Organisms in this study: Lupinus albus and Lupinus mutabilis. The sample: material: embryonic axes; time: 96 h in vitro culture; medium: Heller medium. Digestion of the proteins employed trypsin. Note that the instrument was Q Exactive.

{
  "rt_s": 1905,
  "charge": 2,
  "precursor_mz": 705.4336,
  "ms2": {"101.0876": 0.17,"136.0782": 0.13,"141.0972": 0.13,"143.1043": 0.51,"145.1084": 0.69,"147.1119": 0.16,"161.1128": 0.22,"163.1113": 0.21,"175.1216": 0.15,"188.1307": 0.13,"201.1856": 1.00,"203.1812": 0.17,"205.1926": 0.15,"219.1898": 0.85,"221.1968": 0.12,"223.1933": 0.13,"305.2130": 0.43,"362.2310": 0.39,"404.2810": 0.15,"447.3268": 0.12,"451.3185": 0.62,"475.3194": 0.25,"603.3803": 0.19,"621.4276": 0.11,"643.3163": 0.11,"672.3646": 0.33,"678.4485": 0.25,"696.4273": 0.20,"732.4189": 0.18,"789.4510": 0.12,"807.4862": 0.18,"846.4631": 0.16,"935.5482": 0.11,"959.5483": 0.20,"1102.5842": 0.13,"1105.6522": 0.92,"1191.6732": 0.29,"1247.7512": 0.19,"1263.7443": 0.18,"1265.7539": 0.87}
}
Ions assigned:
- y1, 451.3185
- cleaved tag, 305.2130
- b1, 362.2310
- b2, 475.3194
- y4, 678.4485
- parent-H2O(2+), 696.4273
- b7, 959.5483
- b3, 603.3803
- b4, 732.4189
- y5, 807.4862
- b6, 846.4631
- a2, 447.3268
- b5, 789.4510
- y6, 935.5482
- y3, 621.4276
First choice: [+304.2054]-GLQEGGIK[+304.2054]
Confidence: 99%
Monoisotopic mass: 1408.8499 Da; Mass error: +1.9 ppm; Share of listed intensity explained: 30%; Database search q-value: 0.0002